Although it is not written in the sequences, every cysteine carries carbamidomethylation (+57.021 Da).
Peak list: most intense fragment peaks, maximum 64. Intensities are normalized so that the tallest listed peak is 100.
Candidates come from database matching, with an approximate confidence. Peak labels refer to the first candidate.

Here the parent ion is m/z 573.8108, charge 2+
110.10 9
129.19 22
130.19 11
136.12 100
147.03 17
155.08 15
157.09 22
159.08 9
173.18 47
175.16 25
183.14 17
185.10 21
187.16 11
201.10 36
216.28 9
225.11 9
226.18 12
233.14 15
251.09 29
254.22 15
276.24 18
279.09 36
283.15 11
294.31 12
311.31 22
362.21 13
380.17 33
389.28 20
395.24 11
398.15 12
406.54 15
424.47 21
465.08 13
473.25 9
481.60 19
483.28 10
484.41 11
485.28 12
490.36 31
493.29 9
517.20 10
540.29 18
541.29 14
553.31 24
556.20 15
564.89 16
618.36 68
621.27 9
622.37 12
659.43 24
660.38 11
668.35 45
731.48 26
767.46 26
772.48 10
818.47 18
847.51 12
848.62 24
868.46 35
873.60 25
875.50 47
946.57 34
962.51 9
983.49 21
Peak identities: y1 +R at 175.16 | y2 +T at 276.24 | y3 +L at 389.28 | y4 +T at 490.36 | y5 +Q at 618.36 | y6 +I at 731.48 | y7 +S at 818.47 | y8 +G at 875.50 | y9 +A at 946.57 | b2 +EA at 201.10 | y1-H2O at 157.09 | b2-H2O at 183.14 | b3-H2O at 254.22 | b5-H2O at 398.15 | a2 at 173.18 | precursor-H2O++ at 564.89
Potential peptides: {"EAAGSIQTLTR": 0.99}
Modified residues: none
Calculated monoisotopic mass: 1145.6041 Da
Backbone bonds with an ion: 9 of 10
Measured neutral mass: 1145.607 Da

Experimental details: The sample is from Salmonella phage SPN3US. The sample: material: cells; medium: M9CA medium with glucose. Protein digestion was performed with trypsin. These spectra were measured on Orbitrap Fusion Lumos. Low-resolution MS/MS; allow 0.5 m/z on fragment masses.